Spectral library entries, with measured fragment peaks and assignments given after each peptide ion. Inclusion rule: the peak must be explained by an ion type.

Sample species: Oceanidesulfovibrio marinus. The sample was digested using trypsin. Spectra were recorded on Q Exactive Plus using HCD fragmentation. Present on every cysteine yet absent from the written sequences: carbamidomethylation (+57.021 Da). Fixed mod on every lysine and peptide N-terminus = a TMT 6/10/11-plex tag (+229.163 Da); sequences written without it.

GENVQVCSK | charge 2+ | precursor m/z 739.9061
230.170	100.00 tag ion
287.191	14.49 b1
376.275	31.11 y1
388.238	14.98 a2
416.233	41.27 b2
463.306	23.30 y2
530.276	33.79 b3
601.351	19.21 a4
623.337	49.54 y3
629.345	37.16 b4
722.406	35.71 y4
730.899	25.22 prec-H2O^2
731.395	52.75 prec-NH3^2
757.403	45.27 b5
850.464	36.17 y5
856.473	29.86 b6
949.534	11.09 y6
1063.574	19.83 y7
Certainty: 99%

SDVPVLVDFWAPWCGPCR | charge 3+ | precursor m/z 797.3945
120.081	51.86 imm. F
159.092	78.32 imm. W
175.119	5.26 y1
213.160	5.08 internal VL
215.103	5.00 internal DV
256.144	8.87 internal PW-CO
284.139	12.13 internal PW
306.160	3.85 internal FW-CO
328.186	24.32 internal LVD
334.154	5.51 internal FW
432.229	18.49 b2
444.169	5.62 internal PWC
466.697	27.25 y7^2
489.223	18.38 y4
502.214	5.64 y8^2
524.308	8.61 internal PVLVD
531.297	43.07 b3
628.350	4.39 b4
632.228	3.85 y5-NH3
649.254	21.33 y5
699.424	4.26 a5
727.418	73.29 b5
835.333	10.87 y6
840.502	40.87 b6
915.360	4.67 y7-NH3
932.386	100.00 y7
939.571	10.91 b7
1003.423	35.69 y8
1054.597	37.28 b8
1189.502	14.40 y9
1201.666	16.43 b9
1451.599	4.06 y11
Certainty: 99%

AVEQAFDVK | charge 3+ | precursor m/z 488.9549
101.071	11.72 imm. Q
120.081	100.00 imm. F
230.170	55.12 tag ion
301.207	13.98 b1
376.275	98.02 y1
400.275	21.12 b2
475.344	46.67 y2
529.318	33.30 b3
590.371	46.71 y3
657.377	40.56 b4
728.414	33.49 b5
737.439	12.62 y4
Certainty: 99%

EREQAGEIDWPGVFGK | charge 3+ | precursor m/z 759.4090
120.081	2.68 imm. F
155.081	12.73 internal PG
159.091	19.49 imm. W
230.170	7.28 tag ion
254.149	9.71 internal PGV
376.275	7.28 y1
401.218	1.97 internal PGVF
417.257	23.44 y6^2
433.296	25.83 y2
510.296	4.46 y7^2
515.260	12.05 b7^2
571.803	4.27 b8^2
580.364	37.99 y3
620.311	2.31 b9-H2O^2
629.316	100.00 b9^2
679.435	6.42 y4
722.356	19.54 b10^2
736.454	18.69 y5
753.398	2.52 prec-H2O^3
770.882	2.97 b11^2
799.393	8.64 b12^2
833.507	40.48 y6
848.926	4.56 b13^2
1019.585	10.35 y7
1029.516	3.41 b7
1257.625	19.70 b9
1443.702	6.79 b10
Certainty: 99%